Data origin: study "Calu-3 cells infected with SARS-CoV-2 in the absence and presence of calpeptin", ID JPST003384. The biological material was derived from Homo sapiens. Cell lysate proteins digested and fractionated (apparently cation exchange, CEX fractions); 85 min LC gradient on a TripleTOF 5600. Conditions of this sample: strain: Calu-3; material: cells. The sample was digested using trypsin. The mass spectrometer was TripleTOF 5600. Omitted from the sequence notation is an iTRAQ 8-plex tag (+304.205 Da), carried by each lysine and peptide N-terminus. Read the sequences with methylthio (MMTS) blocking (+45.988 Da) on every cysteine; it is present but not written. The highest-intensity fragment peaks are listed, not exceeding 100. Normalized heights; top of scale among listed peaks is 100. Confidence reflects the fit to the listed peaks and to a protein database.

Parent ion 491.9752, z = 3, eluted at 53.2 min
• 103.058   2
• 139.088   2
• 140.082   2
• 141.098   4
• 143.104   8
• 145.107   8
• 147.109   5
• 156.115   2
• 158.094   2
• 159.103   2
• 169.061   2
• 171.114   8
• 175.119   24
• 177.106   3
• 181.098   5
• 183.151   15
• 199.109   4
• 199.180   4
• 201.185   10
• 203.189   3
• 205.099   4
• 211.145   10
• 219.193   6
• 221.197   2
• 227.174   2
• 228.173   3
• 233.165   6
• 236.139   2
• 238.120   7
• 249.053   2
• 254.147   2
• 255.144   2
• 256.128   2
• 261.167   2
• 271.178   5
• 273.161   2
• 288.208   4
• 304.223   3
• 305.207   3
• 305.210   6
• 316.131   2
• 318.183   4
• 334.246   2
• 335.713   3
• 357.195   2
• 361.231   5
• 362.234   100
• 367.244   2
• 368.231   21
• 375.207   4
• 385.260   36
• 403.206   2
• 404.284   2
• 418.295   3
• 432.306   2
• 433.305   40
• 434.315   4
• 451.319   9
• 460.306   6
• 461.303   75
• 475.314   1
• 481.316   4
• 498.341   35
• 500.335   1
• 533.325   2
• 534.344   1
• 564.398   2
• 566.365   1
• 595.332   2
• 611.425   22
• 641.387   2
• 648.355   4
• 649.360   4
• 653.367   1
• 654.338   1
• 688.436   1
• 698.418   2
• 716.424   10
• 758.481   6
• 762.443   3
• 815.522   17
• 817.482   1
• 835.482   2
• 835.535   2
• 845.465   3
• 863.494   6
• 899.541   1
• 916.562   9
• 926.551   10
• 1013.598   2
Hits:
1. GVPTGFILPIR	99%
Modified residues: only the fixed ones
Molecular formula: C63[13C]7H116N17[15N]O16
Precursor mass error: +1.1 ppm
Bond coverage: 9 of 10
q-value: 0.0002
Source protein: C-1-tetrahydrofolate synthase, cytoplasmic (MTHFD1, P11586)
Position in protein: 879-889
Annotated peaks:
158.09	y1-NH3
171.11	PT-CO internal
175.12	y1
181.10	PT-H2O internal
183.15	LP-CO internal
199.11	PT internal
199.18	IL-CO internal
205.10	GF internal
211.15	LP internal
227.17	IL internal
238.12	PTG-H2O internal
256.13	PTG internal
271.18	y2-NH3
318.18	GFI internal
362.23	b1
367.24	y3-H2O
368.23	y3-NH3
385.26	y3
433.31	a2
461.30	b2
481.32	y4-NH3
498.34	y4
611.43	y5
641.39	b4-H2O
698.42	b5-H2O
716.42	b5
815.52	y7
863.49	b6
899.54	y8-NH3
916.56	y8